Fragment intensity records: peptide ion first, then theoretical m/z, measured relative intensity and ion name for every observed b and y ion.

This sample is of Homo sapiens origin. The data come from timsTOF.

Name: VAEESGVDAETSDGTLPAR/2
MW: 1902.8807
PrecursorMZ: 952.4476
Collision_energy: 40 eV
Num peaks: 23
300.155 52 b3
343.209 40 y3
429.198 56 b4
456.293 100 y4
516.230 21 b5
573.251 45 b6
614.362 70 y6
672.320 68 b7
729.389 26 y7
787.347 44 b8
816.421 18 y8
858.384 45 b9
917.469 39 y9
987.427 30 b10
1046.511 45 y10
1088.474 41 b11
1117.548 29 y11
1232.575 18 y12
1290.533 35 b13
1331.644 42 y13
1388.665 49 y14
1475.697 33 y15
1561.686 44 b16

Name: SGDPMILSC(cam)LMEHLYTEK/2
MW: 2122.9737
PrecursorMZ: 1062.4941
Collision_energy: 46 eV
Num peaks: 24
260.088 42 b3
276.155 51 y2
357.140 22 b4
377.203 78 y3
488.181 44 b5
540.266 27 y4
601.265 100 b6
653.350 77 y5
714.349 72 b7
790.409 20 y6
801.381 62 b8
919.452 32 y7
961.412 17 b9
1050.492 16 y8
1074.496 13 b10
1163.577 49 y9
1205.536 15 b11
1323.607 14 y10
1334.579 19 b12
1410.639 21 y11
1471.638 20 b13
1523.723 26 y12
1584.722 18 b14
1636.807 12 y13

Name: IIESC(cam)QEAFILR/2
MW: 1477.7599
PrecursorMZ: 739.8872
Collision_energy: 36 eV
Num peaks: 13
288.203 43 y2
356.218 100 b3
401.287 49 y3
443.250 89 b4
548.355 100 y4
619.393 66 y5
731.339 76 b6
748.435 51 y6
876.494 94 y7
931.419 31 b8
1036.524 77 y8
1123.556 89 y9
1252.599 70 y10

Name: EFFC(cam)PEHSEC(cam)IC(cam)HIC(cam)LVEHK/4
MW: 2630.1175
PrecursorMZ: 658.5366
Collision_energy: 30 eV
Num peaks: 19
284.172 42 y2
313.187 59 y5++
413.214 100 y3
424.187 73 b3
512.283 67 y4
518.274 75 y8++
598.289 53 y9++
625.367 36 y5
654.831 43 y10++
734.846 52 y11++
785.397 41 y6
799.368 52 y12++
842.884 30 y13++
898.482 32 y7
911.413 92 y14++
975.935 49 y15++
1024.461 55 y16++
1035.540 50 y8
1174.484 35 b18++

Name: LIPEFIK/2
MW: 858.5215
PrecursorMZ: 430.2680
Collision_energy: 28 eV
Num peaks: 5
260.197 35 y2
407.265 24 y3
536.308 24 y4
633.361 100 y5
746.445 16 y6